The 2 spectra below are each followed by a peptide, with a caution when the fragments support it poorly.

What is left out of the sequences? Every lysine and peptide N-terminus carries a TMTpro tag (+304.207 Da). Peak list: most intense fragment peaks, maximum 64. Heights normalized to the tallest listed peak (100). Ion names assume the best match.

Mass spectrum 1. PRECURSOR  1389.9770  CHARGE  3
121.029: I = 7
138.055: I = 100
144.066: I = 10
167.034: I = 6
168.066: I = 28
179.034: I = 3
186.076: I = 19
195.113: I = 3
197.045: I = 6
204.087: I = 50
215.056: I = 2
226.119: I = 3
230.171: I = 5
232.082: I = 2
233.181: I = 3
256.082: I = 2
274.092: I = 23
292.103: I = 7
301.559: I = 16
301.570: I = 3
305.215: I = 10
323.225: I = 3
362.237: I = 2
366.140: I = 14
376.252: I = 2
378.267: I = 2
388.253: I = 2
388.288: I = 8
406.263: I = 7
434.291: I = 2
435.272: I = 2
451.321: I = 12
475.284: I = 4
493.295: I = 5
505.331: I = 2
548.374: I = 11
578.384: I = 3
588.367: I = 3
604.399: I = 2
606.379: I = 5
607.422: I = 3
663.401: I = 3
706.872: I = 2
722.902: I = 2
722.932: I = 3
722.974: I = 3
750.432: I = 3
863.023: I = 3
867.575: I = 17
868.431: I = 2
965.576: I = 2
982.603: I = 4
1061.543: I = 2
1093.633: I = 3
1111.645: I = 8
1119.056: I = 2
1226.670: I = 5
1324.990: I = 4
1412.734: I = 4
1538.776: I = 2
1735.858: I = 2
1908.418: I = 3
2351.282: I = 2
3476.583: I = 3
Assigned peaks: 451.321 y1 +K; 607.422 y2 +R; 867.575 y4 +FI; 434.291 y4++; 982.603 y5 +D; 1111.645 y6 +E; 1226.670 y7 +D; 1412.734 y9 +GE; 706.872 y9++; 406.263 b1 +T; 493.295 b2 +S; 606.379 b3 +I; 663.401 b4 +G; 750.432 b5 +S; 1061.543 b14++; 1119.056 b15++ +D; 965.576 y5-NH3; 1093.633 y6-H2O; 1538.776 y11-H3PO4; 475.284 b2-H2O; 588.367 b3-H2O; 378.267 a1; 578.384 a3; 305.215 whole tag
Plausible peptides: {"TSIGSSSSEEYKQEDS(ph)QGS(ph)GEDEDFIRK": 0.80, "TSIGSS(ph)SSEEYKQEDSQGS(ph)GEDEDFIRK": 0.05, "something else": 0.15}
The peaks do not settle the modification site.
From protein: Protein piccolo (Pclo, Q9QYX7); Location: 1466-1493

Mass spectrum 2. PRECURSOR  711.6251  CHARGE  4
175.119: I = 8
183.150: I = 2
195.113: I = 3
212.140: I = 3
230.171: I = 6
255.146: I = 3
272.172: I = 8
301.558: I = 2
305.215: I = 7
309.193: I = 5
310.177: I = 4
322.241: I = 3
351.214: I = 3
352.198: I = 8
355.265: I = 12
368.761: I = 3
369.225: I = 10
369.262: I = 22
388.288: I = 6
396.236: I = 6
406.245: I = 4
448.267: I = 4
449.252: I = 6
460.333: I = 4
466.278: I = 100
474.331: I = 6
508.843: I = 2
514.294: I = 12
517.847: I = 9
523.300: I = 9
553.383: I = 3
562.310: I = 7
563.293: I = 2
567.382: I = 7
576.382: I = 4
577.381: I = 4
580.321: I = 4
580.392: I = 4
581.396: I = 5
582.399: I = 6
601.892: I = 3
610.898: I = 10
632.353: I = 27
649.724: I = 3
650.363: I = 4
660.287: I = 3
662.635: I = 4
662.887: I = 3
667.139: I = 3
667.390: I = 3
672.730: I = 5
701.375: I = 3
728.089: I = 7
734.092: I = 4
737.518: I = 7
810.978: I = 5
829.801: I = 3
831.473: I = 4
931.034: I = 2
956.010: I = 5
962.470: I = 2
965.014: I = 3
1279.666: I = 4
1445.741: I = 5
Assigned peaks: 175.119 y1 +R; 272.172 y2 +P; 369.225 y3 +P; 466.278 y4 +P; 650.363 y6 +PS; 737.518 b1 +K; 369.262 b1++; 474.331 b3++ +PL; 517.847 b4++ +S; 567.382 b5++ +V; 255.146 y2-NH3; 351.214 y3-H2O; 352.198 y3-NH3; 448.267 y4-H2O; 449.252 y4-NH3; 632.353 y6-H2O; 523.300 y10-H3PO4++; 1445.741 y14-H3PO4; 508.843 b4-H2O++; 601.892 b6-H3PO4++; 195.113 internal PP; 305.215 whole tag
Plausible peptides: {"KPLSVS(ph)PSTDGLRS(ph)PSPPPR": 0.35, "KPLSVS(ph)PSTDGLRSPS(ph)PPPR": 0.25, "KPLSVSPSTDGLRS(ph)PS(ph)PPPR": 0.20, "something else": 0.20}
The peaks do not settle the modification site.

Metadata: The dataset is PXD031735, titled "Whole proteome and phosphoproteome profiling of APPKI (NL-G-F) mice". Sampled organism(s): Mus musculus. Sample details: material: brain. Proteolysis: trypsin. Fragmentation: HCD; instrument: Q Exactive HF.